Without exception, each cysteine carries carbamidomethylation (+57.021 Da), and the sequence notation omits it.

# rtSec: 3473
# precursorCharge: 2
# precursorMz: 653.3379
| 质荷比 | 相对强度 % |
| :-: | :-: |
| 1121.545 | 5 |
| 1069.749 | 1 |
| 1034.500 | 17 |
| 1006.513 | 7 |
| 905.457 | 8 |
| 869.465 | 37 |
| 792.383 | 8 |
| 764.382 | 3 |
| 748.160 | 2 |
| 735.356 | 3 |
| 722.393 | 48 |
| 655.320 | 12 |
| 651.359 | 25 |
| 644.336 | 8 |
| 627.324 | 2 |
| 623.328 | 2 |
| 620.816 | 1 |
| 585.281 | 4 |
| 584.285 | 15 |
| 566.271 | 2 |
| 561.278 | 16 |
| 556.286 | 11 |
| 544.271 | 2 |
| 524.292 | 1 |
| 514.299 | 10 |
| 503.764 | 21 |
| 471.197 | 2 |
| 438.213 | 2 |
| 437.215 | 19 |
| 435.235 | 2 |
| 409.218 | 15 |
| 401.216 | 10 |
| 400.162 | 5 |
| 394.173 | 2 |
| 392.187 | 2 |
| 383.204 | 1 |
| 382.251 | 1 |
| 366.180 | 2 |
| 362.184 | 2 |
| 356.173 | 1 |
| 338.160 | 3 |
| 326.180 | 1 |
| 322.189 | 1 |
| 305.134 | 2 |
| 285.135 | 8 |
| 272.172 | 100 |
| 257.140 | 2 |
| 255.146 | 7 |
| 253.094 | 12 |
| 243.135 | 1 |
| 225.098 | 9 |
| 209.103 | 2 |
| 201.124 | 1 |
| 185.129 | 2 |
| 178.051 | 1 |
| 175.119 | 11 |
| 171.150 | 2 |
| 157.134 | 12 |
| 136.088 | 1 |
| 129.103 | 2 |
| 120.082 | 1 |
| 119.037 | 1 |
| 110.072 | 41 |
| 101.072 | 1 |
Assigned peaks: y1 +R (175.12) | y2 +P (272.17) | y3 +E (401.22) | y4 +L (514.30) | y5 +H (651.36) | y5++ (326.18) | y6 +A (722.39) | y7 +F (869.47) | y7++ (435.24) | y8 +H (1006.51) | y8++ (503.76) | y9 +D (1121.55) | y9++ (561.28) | b2 +AL (185.13) | b4 +DH (437.22) | b5 +F (584.29) | b6 +A (655.32) | b7 +H (792.38) | b8 +L (905.46) | b9 +E (1034.50) | y2-NH3 (255.15) | y3-H2O (383.20) | b5-H2O (566.27) | a2 (157.13) | a4 (409.22) | a5 (556.29) | a6 (627.32) | a7 (764.38) | prec-H2O++ (644.34) | AH internal (209.10) | DH-CO internal (225.10) | LE internal (243.14) | DH internal (253.09) | HF-CO internal (257.14) | HF internal (285.14) | AHL internal (322.19) | HFA internal (356.17) | LDH internal (366.18) | DHF internal (400.16) | DHFA internal (471.20) | immonium H (110.07) | immonium F (120.08)
Possible peptides:
1) ALDHFAHLEPR, probability 99%
PTMs: none
Precursor error: -1.0 ppm
Intensity explained: 93%
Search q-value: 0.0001
Organism: Helicobacter pylori
Neutral mass: 1304.661 Da
Order not shown by the fragments: A1-L2

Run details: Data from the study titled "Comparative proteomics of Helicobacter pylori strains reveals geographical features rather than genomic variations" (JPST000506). Recorded for this sample: organism: Helicobacter pylori. Proteolysis was carried out with trypsin.